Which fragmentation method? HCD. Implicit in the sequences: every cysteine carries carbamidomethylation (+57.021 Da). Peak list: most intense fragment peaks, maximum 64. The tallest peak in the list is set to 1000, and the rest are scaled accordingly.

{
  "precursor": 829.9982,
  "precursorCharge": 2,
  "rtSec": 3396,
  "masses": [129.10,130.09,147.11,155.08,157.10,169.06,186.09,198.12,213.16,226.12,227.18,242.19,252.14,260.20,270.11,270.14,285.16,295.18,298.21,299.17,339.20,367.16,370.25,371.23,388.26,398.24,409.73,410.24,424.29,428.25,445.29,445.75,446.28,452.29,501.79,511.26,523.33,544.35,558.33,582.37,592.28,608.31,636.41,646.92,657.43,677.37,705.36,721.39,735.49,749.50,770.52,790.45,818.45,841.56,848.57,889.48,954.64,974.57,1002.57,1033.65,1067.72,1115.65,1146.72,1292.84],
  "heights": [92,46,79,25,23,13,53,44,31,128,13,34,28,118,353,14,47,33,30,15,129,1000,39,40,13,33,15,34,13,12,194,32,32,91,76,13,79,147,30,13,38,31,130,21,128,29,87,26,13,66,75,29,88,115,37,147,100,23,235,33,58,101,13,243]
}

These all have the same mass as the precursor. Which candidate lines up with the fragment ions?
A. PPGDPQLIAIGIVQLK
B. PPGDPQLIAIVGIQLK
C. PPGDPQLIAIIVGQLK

C (PPGDPQLIAIIVGQLK).

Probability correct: 0.99
Peak assignments:
m/z 129.10: y_1-H2O
m/z 130.09: y_1-NH3
m/z 147.11: y_1
m/z 155.08: internal PG
m/z 157.10: internal VG
m/z 186.09: internal GQ
m/z 198.12: internal PQ-CO
m/z 213.16: internal IV
m/z 226.12: internal PQ
m/z 227.18: internal LI
m/z 242.19: y_2-H2O
m/z 252.14: b_3
m/z 260.20: y_2
m/z 270.11: internal PGD
m/z 285.16: internal VGQ
m/z 298.21: internal LIA
m/z 299.17: internal GQL
m/z 339.20: internal PQL
m/z 367.16: b_4
m/z 370.25: y_3-H2O
m/z 371.23: y_3-NH3
m/z 388.26: y_3
m/z 398.24: internal IVGQ
m/z 428.25: y_4-NH3
m/z 452.29: internal PQLI
m/z 523.33: internal PQLIA
m/z 544.35: y_5
m/z 592.28: b_6
m/z 608.31: internal PGDPQL
m/z 636.41: internal PQLIAI
m/z 646.92: y_12^2+
m/z 657.43: y_6
m/z 677.37: a_7
m/z 705.36: b_7
m/z 770.52: y_7
m/z 790.45: a_8
m/z 818.45: b_8
m/z 841.56: y_8
m/z 889.48: b_9
m/z 954.64: y_9
m/z 974.57: a_10
m/z 1002.57: b_10
m/z 1067.72: y_10
m/z 1115.65: b_11
m/z 1292.84: y_12